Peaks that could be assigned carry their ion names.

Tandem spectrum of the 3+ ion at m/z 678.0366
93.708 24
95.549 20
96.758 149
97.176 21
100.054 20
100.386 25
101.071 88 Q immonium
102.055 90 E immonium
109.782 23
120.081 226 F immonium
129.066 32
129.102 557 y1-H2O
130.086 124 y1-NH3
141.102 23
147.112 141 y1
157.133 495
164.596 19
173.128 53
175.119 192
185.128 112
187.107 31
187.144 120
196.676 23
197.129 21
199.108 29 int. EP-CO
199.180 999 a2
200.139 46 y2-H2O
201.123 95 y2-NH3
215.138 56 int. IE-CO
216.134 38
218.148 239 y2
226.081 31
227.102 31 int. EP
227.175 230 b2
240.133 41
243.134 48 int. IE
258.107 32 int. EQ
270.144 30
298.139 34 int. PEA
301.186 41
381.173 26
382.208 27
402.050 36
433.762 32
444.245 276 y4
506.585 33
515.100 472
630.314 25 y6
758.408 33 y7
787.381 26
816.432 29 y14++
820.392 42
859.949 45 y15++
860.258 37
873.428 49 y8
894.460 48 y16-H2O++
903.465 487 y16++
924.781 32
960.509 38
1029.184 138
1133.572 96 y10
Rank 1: IISSIEQKFLDKGEPEAK
Confidence: 99%
Mods: none | Formula: C91H150N22O30 | Calculated monoisotopic mass: 2031.0888 Da | Intensity explained: 62% | Bonds covered: 10 of 17 | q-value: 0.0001 | Protein: 14-3-3 domain-containing protein (TRIADDRAFT_63361, B3S468) | Protein positions: 62-79 | Precursor neutral mass: 2031.088 Da | Residues whose order the peaks leave open: I5-K8, F9-L10, G13-E14, P15-E16

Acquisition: The origin of the sample is Trichoplax sp. H2. Recorded for this sample: material: whole animals. The proteins were cleaved with trypsin. Note that the data were acquired on Q Exactive with HCD fragmentation.